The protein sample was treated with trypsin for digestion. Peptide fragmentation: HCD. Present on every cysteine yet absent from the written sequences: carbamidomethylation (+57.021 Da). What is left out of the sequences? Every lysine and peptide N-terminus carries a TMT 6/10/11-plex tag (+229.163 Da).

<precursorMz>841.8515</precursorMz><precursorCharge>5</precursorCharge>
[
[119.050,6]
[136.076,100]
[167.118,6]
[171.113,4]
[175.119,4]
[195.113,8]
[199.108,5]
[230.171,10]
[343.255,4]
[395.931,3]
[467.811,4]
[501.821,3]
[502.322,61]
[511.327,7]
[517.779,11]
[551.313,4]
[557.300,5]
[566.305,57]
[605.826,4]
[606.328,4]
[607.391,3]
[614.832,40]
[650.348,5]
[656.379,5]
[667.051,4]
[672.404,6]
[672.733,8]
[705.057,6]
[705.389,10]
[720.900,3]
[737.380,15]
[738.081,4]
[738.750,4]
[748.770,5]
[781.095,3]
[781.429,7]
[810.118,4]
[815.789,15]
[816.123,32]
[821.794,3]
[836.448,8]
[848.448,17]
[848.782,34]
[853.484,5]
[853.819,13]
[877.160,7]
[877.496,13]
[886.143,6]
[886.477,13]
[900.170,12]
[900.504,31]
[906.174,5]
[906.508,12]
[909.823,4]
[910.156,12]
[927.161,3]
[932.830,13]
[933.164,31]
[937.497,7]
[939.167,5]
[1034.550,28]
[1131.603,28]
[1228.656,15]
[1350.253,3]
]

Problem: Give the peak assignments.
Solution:
| m/z | ion |
|---|---|
| 175.119 | y1 +R |
| 650.348 | y6 |
| 737.380 | y7 +S |
| 836.448 | y8 +V |
| 937.497 | y9 +T |
| 1034.550 | y10 +P |
| 517.779 | y10++ |
| 1131.603 | y11 +P |
| 566.305 | y11++ |
| 1228.656 | y12 +P |
| 614.832 | y12++ |
| 343.255 | b1 +I |
| 467.811 | b4++ +SKF |
| 551.313 | b5++ +S[Phospho] |
| 656.379 | b7++ +PI |
| 720.900 | b8++ +E |
| 705.057 | b12+++ |
| 738.081 | b13+++ +V |
| 781.095 | b14+++ +E |
| 848.448 | b16+++ +SD |
| 886.143 | b17+++ +L |
| 909.823 | b18+++ +A |
| 557.300 | y11-H2O++ |
| 605.826 | y12-H2O++ |
| 502.322 | b5-H3PO4++ |
| 607.391 | b7-H3PO4++ |
| 167.118 | internal PP-CO |
| 171.113 | internal PT-CO |
| 195.113 | internal PP |
| 199.108 | internal PT |
| 136.076 | Imm-Y |
| 230.171 | whole tag |
| 606.328 | y12-H2O++ isotope |
| 705.389 | b12+++ isotope |
| 781.429 | b14+++ isotope |
| 848.782 | b16+++ isotope |
| 886.477 | b17+++ isotope |
| 910.156 | b18+++ isotope |

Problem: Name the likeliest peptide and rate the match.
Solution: ISKFS[Phospho]PIEEAKDVESDLASYPPPTVSSSLTSR
Posterior probability: 95%

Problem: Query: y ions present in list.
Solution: y1, y6, y7, y8, y9, y10, y11 and y12.

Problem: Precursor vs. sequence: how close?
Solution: The m/z should be 841.8433 in theory, so the error is +9.7 ppm.

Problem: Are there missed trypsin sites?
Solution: 2; cleavage was missed after K3 and K11.